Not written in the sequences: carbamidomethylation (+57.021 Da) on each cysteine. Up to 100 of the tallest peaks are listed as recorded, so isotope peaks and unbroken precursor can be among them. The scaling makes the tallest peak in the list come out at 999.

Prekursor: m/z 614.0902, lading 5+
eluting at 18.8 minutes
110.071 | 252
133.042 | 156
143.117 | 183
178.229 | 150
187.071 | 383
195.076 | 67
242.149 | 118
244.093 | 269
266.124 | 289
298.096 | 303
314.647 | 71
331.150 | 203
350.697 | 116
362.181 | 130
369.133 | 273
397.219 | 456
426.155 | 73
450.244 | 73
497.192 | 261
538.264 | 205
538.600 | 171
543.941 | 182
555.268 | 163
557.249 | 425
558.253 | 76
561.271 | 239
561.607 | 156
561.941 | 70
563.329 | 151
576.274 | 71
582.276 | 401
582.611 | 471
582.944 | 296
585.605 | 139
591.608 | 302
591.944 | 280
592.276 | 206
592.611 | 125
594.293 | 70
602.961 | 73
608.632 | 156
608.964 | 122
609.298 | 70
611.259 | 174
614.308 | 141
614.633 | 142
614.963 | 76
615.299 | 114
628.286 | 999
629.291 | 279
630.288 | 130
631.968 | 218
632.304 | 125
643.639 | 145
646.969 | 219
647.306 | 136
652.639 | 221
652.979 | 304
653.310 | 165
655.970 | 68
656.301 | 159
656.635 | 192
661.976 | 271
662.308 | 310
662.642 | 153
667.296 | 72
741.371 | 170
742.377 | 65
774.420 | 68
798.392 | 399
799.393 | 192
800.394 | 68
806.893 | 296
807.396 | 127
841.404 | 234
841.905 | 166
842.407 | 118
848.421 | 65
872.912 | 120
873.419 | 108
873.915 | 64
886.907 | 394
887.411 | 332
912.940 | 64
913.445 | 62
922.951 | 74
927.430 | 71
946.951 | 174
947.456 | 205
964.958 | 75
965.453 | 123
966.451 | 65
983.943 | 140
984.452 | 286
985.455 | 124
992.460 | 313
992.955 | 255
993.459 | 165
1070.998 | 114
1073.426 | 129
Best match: NPHQALLHTANRPEDECVGEGLACHQL - 99%
Mods: only the fixed ones; Elemental formula: C127H200N42O43S2; Precursor mass error: -1.6 ppm; Cleavages seen: 10 of 26; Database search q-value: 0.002; From protein: Receptor tyrosine-protein kinase erbB-2 (ERBB2, P04626); Protein positions: 488-514; Organism: Homo sapiens; Measured neutral mass: 3065.415 Da; Order taken from the database: N1-L7, H8-E16, H25-L27
Fragment ions: y3+ 397.219 | y4+ 557.249 | y5+ 628.286 | y5++ 314.647 | y6+ 741.371 | y7+ 798.392 | y8+ 927.430 | y9+ 984.452 | b7+ 774.420 | b16+++ 608.632 | b17++ 992.460 | b17+++ 661.976 | y2-H2O+ 242.149 | y5-NH3+ 611.259 | b2-NH3+ 195.076 | b3-H2O+ 331.150 | b17-NH3++ 983.943 | internal GEG 244.093 | internal ACH 369.133 | internal CHQ 426.155 | internal HQAL 450.244 | internal ACHQ 497.192 | imm(H) 110.071 | imm(C(cam)) 133.042 | y4+ M+1 558.253 | b16+++ M+1 608.964 | b16+++ M+2 609.298 | y5+ M+1 629.291 | y5+ M+2 630.288 | b17+++ M+1 662.308 | b17+++ M+2 662.642 | y6+ M+1 742.377 | y7+ M+1 799.393 | y7+ M+2 800.394 | y9+ M+1 985.455 | b17++ M+1 992.955 | b17++ M+2 993.459

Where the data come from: This sample is of Homo sapiens origin. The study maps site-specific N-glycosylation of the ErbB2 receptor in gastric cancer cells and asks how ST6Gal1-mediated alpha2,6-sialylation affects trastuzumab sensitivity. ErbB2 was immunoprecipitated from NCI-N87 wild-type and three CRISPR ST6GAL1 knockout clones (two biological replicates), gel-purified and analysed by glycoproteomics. Cleaved with trypsin. Acquired on Orbitrap Fusion with HCD.